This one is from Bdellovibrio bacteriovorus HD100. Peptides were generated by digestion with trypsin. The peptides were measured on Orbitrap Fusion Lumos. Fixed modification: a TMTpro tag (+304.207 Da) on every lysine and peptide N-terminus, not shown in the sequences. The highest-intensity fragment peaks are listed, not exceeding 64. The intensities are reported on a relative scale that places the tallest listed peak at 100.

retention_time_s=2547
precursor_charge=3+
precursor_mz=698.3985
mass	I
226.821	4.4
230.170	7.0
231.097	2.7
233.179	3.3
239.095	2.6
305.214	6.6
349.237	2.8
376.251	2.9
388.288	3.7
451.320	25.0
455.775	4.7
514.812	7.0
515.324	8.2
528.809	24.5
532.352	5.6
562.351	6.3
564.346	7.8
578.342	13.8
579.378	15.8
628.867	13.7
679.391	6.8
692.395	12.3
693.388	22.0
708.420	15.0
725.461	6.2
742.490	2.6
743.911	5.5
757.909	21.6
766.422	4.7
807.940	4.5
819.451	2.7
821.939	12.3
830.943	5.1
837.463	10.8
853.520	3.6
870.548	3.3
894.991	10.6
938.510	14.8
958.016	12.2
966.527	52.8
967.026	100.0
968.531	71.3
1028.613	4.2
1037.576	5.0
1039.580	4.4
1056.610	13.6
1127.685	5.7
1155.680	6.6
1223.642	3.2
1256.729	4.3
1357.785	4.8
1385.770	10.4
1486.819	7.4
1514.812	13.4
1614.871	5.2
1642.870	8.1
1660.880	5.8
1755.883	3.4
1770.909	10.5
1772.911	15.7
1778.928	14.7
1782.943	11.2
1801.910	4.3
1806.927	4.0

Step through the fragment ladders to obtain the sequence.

The precursor, m/z 698.3985 with charge state 3+, has neutral mass 2092.174 Da.

The y ladder begins at 19.018 (water plus a proton) and is read from the C-terminus:
y1 451.320: +432.302 = K(+304.21)
y2 579.378: +128.058 = Q
y3 708.420: +129.042 = E
y4 837.463: +129.043 = E
y5 938.510: +101.047 = T
y6 1037.576: +99.066 = V
y? 1223.642: +186.066 = a gap that could be W, or A + D, or E + G
Last y ion to whole peptide (MH+): 869.54 = a stretch of undetermined residues

For the b series, read from the N-terminus and start from a proton (1.007):
b1 376.251: +375.244 = A with the terminal +304.21
b2 532.352: +156.101 = R
b4 742.490: +210.138 = a gap that could be L/I + P
b5 870.548: +128.058 = Q
b? 1056.610: +186.062 = a gap that could be W, or A + D, or E + G
b? 1155.680: +99.070 = V
b? 1256.729: +101.049 = T
b? 1385.770: +129.041 = E
b? 1514.812: +129.042 = E
b? 1642.870: +128.058 = Q
Mass difference, last b ion to MH+ minus H2O: 432.30 = K(+304.21)

The steps fix AR[210.138 Da]Q[186.062 Da]VTEEQK, where a mass stands for residues that they leave open.

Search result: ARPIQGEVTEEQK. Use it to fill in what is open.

The gap of 210.138 is PI, calculated 210.137.
The gap of 186.062 is GE, calculated 186.064.
Its calculated mass is 2092.177 Da, and the precursor gives 2092.174.

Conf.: firm, 99%
Peak assignments: 451.320 = y1; 528.809 = b7++; 693.388 = b10++; 757.909 = b11++; 579.378 = y2; 708.420 = y3; 938.510 = y5; 578.342 = b8++; 628.867 = b9++; 1056.610 = b7; 1514.812 = b11; 692.395 = parent-H2O+++; 821.939 = b12++; 837.463 = y4; 1385.770 = b10; 515.324 = b2-NH3; 1642.870 = b12; 1486.819 = a11; 305.214 = cleaved tag; 1155.680 = b8; 562.351 = y2-NH3; 725.461 = b4-NH3; 1127.685 = a8; 532.352 = b2; 1614.871 = a12; 1037.576 = y6; 455.775 = b6-NH3++; 1039.580 = b7-NH3; 1256.729 = b9; 1028.613 = a7; 853.520 = b5-NH3; 870.548 = b5; 1223.642 = y8; 376.251 = b1; 819.451 = y4-H2O; 231.097 = int(TE); 742.490 = b4